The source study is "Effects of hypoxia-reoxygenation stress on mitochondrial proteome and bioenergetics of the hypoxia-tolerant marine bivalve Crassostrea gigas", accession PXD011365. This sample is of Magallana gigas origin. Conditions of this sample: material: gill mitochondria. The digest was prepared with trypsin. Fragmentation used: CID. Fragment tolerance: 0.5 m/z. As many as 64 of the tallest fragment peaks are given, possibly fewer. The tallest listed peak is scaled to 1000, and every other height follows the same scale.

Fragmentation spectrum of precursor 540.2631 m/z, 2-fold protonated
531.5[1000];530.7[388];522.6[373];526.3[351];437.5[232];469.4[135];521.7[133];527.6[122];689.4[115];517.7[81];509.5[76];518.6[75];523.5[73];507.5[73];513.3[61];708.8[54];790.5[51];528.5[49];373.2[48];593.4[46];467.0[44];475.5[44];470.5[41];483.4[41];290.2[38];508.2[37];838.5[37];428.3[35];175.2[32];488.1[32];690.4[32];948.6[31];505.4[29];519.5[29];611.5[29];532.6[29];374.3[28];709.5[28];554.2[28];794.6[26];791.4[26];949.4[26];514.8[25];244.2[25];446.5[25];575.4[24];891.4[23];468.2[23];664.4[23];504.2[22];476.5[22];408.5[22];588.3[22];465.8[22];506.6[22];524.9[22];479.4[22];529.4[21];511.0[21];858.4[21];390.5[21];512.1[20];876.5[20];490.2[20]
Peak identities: y5 = 469.4, y6 = 526.3, y7 = 689.4, y8 = 790.5, y10 = 948.6, b3 = 290.2, b5 = 554.2, b6 = 611.5, b9 = 876.5, y9-H2O++ = 437.5, b4-H2O = 373.2, b9-H2O = 858.4, prec-H2O++ = 531.5, y5 iso1 = 470.5, y8 iso1 = 791.4
Top hit: MGTTYGPPAGK, high, 99%
Molecular formula: C47H74N12O15S | Theoretical neutral mass: 1078.5117 Da | Precursor error: -0.1 ppm | Share of listed intensity explained: 46% | Bonds covered: 6 of 10 | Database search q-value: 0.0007